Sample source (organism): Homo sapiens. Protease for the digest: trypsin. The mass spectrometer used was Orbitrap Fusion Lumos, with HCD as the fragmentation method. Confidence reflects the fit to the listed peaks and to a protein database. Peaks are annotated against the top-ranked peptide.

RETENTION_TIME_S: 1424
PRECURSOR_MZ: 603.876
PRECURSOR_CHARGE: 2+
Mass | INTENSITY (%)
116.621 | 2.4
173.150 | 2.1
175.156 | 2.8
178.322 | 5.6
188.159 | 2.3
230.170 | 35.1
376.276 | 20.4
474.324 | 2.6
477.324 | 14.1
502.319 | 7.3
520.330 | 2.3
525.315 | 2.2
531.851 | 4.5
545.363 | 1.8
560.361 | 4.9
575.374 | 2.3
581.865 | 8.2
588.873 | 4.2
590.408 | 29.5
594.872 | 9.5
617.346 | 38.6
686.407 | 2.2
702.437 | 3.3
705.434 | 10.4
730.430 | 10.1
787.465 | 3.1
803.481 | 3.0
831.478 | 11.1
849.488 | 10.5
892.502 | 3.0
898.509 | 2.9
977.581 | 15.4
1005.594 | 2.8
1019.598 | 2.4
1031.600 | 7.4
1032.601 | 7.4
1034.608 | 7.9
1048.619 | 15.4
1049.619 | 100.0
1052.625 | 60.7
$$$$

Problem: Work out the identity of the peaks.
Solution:
376.276,y1 +K(tmt)
477.324,y2 +T
590.408,y3 +L
705.434,y4 +D
531.851,y5^2 +K(tmt)
560.361,y6^2 +G
502.319,b3 +SGK(tmt)
617.346,b4 +D
730.430,b5 +L
831.478,b6 +T
474.324,a3
702.437,a5
803.481,a6
594.872,prec-H2O^2
230.170,tag ion

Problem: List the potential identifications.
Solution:
1. SGK(tmt)DLTK(tmt) | 99%

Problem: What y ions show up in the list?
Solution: y1, y2, y3, y4, y5 and y6.

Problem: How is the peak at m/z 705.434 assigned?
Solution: You are looking at y4 at m/z 705.434, which corresponds to the last 4 residues (DLTK), charge 1+.

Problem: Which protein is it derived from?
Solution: Protein SET (SET, Q01105), residues 175 to 181.